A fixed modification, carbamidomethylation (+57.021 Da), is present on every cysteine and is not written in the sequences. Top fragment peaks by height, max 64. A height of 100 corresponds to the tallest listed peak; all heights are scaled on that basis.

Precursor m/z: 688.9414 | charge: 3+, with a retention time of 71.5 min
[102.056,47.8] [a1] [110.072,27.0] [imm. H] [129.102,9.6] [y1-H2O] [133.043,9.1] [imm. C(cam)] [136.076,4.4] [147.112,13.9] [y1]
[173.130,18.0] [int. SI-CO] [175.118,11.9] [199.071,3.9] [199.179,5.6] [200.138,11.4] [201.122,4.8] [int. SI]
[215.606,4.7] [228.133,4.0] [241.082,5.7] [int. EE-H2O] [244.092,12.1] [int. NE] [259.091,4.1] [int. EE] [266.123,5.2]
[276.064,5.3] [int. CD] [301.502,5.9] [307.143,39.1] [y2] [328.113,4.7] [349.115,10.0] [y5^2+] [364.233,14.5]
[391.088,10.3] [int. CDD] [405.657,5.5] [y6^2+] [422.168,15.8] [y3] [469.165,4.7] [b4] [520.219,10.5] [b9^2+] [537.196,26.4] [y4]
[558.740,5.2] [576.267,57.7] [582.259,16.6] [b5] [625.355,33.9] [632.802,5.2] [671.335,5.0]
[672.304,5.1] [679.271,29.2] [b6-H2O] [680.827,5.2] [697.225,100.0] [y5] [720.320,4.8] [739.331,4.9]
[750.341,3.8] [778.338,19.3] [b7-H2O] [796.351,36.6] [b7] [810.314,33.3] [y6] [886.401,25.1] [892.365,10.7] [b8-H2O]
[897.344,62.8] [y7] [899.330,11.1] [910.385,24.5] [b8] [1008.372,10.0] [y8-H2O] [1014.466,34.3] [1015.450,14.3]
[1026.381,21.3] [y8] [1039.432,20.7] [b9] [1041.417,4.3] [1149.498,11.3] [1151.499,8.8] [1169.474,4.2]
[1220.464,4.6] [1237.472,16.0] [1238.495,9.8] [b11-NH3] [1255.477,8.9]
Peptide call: EDSHLDVNEESICDDCK
Probability correct: 0.99
Could also be: nothing close
Elemental formula: C80H125N23O37S2
Calculated mass: 2063.8048 Da
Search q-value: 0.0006
Protein's organism: Gallus gallus
Neutral mass: 2063.802 Da

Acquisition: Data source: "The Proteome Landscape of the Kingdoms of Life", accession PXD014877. Conditions of this sample: organism: Gallus gallus; fraction: high-pH fraction 7. The enzyme used for digestion was trypsin. Acquisition: HCD on Q Exactive.